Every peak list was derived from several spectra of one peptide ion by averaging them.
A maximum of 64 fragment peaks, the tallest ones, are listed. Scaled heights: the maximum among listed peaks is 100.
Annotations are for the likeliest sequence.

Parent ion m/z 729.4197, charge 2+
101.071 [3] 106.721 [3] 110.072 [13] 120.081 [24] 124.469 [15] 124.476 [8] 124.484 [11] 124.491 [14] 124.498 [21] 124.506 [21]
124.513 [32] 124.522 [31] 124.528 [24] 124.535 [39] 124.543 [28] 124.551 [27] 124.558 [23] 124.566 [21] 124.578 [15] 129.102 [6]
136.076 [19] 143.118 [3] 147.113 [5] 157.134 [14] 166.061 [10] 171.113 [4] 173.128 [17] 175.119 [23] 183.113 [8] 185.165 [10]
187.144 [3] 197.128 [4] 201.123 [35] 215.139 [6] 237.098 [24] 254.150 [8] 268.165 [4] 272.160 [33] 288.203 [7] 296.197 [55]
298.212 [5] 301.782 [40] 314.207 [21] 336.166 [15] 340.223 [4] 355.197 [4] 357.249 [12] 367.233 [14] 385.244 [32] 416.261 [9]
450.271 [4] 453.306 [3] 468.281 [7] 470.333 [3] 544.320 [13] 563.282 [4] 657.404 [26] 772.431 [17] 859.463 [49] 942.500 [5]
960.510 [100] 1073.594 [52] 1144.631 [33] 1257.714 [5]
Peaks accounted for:
* 960.51 = y8
* 296.20 = b3-18
* 1073.59 = y9
* 859.46 = y7
* 201.12 = b2
* 272.16 = int(SLA)
* 1144.63 = y10
* 385.24 = b4
* 657.40 = y5
* 175.12 = y1
* 314.21 = b3
* 173.13 = a2
* 772.43 = y6
* 367.23 = b4-18
* 544.32 = y4
* 357.25 = a4
* 416.26 = y3
* 183.11 = b2-18
* 254.15 = int(SLA-18)
* 288.20 = y2
* 215.14 = int(LT)
* 298.21 = int(LAL)
* 1257.71 = y11
* 942.50 = y8-18
* 197.13 = int(LT-18)
* 187.14 = int(LT-28)
* 101.07 = imm(Q)
Putative peptide: LSLALTSDIQQLR - confident, 99%
Elemental formula: C63H112N18O21; Bonds covered: 11 of 12; Protein's organism: Escherichia coli

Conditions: Source organism: Escherichia coli. These are HCD spectra.